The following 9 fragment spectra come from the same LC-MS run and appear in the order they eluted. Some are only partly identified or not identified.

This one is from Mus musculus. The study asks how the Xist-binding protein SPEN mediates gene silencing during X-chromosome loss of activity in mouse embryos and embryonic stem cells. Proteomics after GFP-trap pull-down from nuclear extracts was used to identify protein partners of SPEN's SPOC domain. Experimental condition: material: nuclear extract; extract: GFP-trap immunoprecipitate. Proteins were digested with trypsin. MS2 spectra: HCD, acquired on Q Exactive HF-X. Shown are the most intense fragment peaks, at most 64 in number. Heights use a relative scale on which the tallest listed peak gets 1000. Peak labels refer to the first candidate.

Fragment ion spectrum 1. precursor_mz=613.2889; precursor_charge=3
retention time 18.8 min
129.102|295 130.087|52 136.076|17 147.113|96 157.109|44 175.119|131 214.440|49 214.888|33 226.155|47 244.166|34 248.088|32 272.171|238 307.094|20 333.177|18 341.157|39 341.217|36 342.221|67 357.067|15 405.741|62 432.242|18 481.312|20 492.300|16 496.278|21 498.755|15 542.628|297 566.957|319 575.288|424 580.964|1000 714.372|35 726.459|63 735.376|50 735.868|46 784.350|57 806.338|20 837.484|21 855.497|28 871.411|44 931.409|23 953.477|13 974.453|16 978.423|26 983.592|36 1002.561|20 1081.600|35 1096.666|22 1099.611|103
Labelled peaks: -
Leading candidate: unknown
Measured neutral mass: 1836.845 Da

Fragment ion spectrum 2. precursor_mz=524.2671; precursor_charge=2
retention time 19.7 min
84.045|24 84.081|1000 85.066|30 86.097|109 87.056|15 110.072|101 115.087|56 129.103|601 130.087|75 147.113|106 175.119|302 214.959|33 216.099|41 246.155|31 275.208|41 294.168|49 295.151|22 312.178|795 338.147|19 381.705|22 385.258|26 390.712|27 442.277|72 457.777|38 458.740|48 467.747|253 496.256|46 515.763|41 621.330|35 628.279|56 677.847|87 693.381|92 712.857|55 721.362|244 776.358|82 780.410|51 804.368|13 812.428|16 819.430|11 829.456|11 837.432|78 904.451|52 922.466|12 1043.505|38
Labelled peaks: -
Leading candidate: no peptide assigned
Measured neutral mass: 1046.520 Da

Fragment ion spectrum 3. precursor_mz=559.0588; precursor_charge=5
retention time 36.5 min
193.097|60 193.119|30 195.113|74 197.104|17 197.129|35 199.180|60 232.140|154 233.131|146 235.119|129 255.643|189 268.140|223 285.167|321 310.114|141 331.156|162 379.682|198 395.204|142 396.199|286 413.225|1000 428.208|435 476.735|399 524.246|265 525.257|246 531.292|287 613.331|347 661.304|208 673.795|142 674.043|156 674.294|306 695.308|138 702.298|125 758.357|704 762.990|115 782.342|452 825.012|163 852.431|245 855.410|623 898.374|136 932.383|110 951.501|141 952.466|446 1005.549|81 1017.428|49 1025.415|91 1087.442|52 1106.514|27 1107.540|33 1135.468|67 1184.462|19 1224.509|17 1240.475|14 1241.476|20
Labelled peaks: -
Leading candidate: not identified
Measured neutral mass: 2790.258 Da

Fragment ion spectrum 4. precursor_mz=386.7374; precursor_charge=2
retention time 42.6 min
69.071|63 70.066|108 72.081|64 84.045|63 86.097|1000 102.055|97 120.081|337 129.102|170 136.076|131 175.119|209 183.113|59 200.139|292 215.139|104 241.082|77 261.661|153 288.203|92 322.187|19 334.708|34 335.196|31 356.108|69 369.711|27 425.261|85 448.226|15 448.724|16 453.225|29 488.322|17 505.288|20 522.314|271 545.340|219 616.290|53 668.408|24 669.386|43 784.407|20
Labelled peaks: 175.119 is y1, 288.203 is y2, 488.322 is y4, 545.340 is y5, 200.139 is a2, 86.097 is Imm-L/I
Leading candidate: NIGSLLR, 40%; else none of these, 60%
Measured neutral mass: 771.460 Da
Likely interfering peptide: IEEDFPHIR [z=3] - 425.261 is y3, 522.314 is y4, 669.386 is y5, 784.407 is y6

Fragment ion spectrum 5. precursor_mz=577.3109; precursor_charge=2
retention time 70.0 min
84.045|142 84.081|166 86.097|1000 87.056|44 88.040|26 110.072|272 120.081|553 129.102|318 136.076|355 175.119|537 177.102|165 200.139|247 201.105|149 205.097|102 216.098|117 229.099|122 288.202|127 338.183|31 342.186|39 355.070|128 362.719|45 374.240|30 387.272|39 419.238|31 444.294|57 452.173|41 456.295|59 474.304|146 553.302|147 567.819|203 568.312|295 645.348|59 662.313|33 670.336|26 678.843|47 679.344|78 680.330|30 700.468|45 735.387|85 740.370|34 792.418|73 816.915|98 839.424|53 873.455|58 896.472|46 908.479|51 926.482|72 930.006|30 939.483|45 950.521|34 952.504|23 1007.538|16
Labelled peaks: -
Leading candidate: unidentified
Measured neutral mass: 1152.607 Da

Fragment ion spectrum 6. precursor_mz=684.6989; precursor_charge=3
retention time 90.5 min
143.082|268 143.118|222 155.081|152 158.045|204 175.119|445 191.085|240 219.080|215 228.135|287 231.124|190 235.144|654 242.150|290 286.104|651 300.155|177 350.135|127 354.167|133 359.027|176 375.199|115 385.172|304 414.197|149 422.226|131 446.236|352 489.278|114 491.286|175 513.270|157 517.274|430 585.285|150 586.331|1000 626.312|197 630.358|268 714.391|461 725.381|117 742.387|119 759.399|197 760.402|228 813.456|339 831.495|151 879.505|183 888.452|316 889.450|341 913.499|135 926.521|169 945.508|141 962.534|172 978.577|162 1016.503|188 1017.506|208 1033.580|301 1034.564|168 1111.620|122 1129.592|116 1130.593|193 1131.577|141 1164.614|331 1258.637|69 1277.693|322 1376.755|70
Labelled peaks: 491.286 is y4, 831.495 is y7, 962.534 is y8, 1033.580 is y9, 1164.614 is y10, 1277.693 is y11, 1376.755 is y12, 945.508 is y8-NH3, 630.358 is y11-H2O++, 235.144 is a2
Leading candidate: VYDALNVLMAMNIISKEK, 90%
Precursor mass error: -2.3 ppm
Bond coverage: 7 of 17
Measured neutral mass: 2051.075 Da

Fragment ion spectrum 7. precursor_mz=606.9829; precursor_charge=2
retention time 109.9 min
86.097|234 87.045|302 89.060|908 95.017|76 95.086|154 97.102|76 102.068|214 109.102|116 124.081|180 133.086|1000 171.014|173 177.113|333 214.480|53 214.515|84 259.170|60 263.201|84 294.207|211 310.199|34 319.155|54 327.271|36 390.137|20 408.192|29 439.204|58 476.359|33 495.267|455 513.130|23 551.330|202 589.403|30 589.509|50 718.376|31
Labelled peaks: -
Leading candidate: no reliable match
Measured neutral mass: 1211.951 Da

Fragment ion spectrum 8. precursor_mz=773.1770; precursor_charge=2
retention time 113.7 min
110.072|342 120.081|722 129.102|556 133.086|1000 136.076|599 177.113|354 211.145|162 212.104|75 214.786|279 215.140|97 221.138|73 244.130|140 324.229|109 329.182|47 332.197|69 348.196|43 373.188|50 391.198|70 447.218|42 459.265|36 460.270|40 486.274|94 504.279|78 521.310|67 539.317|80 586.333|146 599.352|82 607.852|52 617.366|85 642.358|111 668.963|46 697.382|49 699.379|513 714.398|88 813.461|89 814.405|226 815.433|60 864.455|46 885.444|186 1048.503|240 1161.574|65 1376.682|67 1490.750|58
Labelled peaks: -
Leading candidate: not identified
Measured neutral mass: 1544.339 Da
Part of the spectrum fits: TAAFLLPILSQIYADGPGEALR [z=3] - 244.130 is b3, 391.198 is b4, 504.279 is b5, 617.366 is b6, 642.358 is y6, 699.379 is y7, 814.405 is y8, 885.444 is y9, 1048.503 is y10, 1376.682 is y13

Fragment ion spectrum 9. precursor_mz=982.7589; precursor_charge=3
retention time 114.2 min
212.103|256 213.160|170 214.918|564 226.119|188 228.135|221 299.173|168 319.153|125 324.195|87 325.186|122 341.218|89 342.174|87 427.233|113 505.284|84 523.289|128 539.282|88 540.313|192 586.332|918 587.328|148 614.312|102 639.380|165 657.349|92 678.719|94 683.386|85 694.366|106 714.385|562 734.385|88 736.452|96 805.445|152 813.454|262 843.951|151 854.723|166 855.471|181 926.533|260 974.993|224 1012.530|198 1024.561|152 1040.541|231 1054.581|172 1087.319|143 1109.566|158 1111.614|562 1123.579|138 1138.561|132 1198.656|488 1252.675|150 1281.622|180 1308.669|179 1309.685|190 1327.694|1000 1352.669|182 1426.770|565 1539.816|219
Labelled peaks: -
Leading candidate: not identified
Measured neutral mass: 2945.255 Da